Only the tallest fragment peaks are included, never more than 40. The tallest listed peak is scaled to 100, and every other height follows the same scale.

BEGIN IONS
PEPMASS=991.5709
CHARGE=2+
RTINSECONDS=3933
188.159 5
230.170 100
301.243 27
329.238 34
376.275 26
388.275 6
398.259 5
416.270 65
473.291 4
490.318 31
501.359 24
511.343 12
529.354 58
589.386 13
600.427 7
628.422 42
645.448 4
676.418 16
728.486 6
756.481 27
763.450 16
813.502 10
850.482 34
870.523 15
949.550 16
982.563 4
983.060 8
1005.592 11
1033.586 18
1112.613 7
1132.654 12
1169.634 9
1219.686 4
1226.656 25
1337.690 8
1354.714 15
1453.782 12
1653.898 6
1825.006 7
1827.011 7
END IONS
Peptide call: [+229.1629]-VSIVQGGYVSSSVNK[+229.1629] (99%)
PTMs: a TMT 6/10/11-plex tag on the N-terminus and a TMT 6/10/11-plex tag on K15
Error: +1.1 ppm
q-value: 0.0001
Source protein: Coronin (coro, A0A0B4KEJ7)
Protein positions: 394-408
Species: Drosophila melanogaster
Observed mass: 1981.127 Da
Identified fragments:
230.170 intact tag
301.243 a1
329.238 b1
376.275 y1
388.275 a2
398.259 b2-18
416.270 b2
473.291 y2-17
490.318 y2
501.359 a3
511.343 b3-18
529.354 b3
589.386 y3
600.427 a4
628.422 b4
676.418 y4
728.486 a5
756.481 b5
763.450 y5
813.502 b6
850.482 y6
870.523 b7
949.550 y7
982.563 p-18^2+
983.060 p-17^2+
1005.592 a8
1033.586 b8
1112.613 y8
1132.654 b9
1169.634 y9
1219.686 b10
1226.656 y10
1337.690 y11-17
1354.714 y11
1453.782 y12
1653.898 y14

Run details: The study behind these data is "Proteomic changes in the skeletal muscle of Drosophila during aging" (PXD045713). Species of origin: Drosophila melanogaster. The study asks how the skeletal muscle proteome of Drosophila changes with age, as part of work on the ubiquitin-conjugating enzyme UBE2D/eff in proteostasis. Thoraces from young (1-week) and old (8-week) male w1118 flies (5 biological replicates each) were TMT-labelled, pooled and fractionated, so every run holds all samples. enzyme=trypsin. Instrument: Orbitrap Fusion (fragmentation by HCD).